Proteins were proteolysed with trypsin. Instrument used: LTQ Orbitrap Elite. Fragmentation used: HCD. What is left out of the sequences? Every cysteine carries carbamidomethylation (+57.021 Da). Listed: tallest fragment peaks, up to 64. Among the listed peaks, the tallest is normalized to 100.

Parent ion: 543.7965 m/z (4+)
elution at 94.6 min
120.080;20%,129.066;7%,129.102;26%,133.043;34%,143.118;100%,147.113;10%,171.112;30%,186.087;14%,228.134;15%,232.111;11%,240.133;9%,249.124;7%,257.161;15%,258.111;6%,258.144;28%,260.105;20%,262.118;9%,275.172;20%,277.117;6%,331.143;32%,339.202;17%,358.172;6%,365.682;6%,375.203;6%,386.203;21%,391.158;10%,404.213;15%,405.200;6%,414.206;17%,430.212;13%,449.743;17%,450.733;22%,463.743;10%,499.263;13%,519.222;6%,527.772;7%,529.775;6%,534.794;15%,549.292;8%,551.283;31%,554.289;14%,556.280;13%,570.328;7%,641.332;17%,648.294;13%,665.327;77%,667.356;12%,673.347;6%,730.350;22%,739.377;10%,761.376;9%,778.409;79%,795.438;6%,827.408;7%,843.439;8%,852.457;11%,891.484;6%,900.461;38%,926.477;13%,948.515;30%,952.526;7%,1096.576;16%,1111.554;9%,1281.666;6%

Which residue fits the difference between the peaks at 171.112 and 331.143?
Between the peaks lies a gap of 160.031, matching cysteine (C) with carbamidomethylation, for which the residue mass is 160.031.

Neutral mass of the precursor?
Evaluating 4 × (m/z − 1.00728) gives 2171.157 Da.

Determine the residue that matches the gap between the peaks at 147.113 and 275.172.
A residue mass of 128.059, that of glutamine (Q), matches the observed gap of 128.059.

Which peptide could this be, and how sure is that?
  AVCVLKGDGPVQGIINFEQK - very high

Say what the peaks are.
* 120.080 = imm. F
* 129.102 = y1-H2O
* 133.043 = imm. C(cam)
* 143.118 = a2
* 147.113 = y1
* 171.112 = b2
* 186.087 = QG internal
* 228.134 = VQ internal
* 232.111 = VC-CO internal
* 249.124 = FE-CO internal
* 257.161 = y2-H2O
* 258.111 = EQ internal
* 258.144 = y2-NH3
* 260.105 = VC internal
* 262.118 = NF internal
* 275.172 = y2
* 277.117 = FE internal
* 331.143 = b3
* 358.172 = KGDG internal
* 375.203 = INF internal
* 386.203 = y3-H2O
* 391.158 = NFE internal
* 404.213 = y3
* 430.212 = b4
* 450.733 = b9++
* 499.263 = b10++
* 519.222 = NFEQ internal
* 551.283 = y4
* 641.332 = b13++
* 648.294 = y5-NH3
* 665.327 = y5
* 761.376 = y6-NH3
* 778.409 = y6
* 843.439 = b8
* 891.484 = y7
* 900.461 = b9
* 948.515 = y8
* 1096.576 = b11
* 1281.666 = b13

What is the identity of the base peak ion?
That's a2 at m/z 143.118, in other words the first 2 residues (AV), charge 1+, minus CO.

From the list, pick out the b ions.
b2, b3, b4, b8, b9, b10, b11 and b13.

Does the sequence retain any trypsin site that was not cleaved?
The count is 1, after K6.